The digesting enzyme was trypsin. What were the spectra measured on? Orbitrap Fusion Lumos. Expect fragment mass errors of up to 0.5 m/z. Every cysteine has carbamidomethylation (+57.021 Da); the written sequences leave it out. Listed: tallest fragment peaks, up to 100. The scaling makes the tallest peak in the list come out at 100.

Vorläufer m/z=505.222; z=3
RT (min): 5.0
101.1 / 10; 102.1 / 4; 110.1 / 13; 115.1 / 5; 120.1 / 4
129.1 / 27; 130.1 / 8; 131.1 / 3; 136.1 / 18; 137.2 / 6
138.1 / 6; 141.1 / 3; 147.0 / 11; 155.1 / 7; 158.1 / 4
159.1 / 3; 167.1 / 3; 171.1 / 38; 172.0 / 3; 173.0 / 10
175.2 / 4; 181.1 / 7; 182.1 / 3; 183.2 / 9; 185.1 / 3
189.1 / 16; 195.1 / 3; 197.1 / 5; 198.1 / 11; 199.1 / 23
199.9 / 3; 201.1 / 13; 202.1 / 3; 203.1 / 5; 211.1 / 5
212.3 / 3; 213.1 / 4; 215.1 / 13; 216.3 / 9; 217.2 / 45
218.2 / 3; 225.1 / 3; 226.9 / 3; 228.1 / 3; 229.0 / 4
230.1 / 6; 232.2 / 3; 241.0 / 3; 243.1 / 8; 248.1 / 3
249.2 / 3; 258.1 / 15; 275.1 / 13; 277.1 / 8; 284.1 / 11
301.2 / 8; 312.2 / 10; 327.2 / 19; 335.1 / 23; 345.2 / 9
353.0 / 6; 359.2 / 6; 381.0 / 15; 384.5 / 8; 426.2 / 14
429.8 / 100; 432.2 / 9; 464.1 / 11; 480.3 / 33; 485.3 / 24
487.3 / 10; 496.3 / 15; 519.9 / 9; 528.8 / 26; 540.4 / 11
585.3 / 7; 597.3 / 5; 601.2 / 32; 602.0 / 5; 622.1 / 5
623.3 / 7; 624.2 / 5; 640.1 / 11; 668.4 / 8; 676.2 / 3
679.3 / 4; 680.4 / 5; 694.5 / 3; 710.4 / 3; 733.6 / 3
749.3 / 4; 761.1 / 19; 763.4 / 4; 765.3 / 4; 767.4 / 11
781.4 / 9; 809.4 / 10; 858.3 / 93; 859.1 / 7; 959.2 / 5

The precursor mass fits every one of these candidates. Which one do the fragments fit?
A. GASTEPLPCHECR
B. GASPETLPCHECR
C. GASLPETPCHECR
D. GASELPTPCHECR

The answer is GASELPTPCHECR, option D.

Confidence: 99%
Ion assignments: 101.1 -> a2, 110.1 -> imm H, 129.1 -> b2, 175.2 -> y1, 198.1 -> b3-H2O, 301.2 -> y4(2+), 327.2 -> b4-H2O, 335.1 -> y2, 345.2 -> b4, 429.8 -> y6(2+), 464.1 -> y3, 480.3 -> y7(2+), 528.8 -> y8(2+), 585.3 -> y9(2+), 601.2 -> y4, 761.1 -> y5, 858.3 -> y6, 859.1 -> y6+i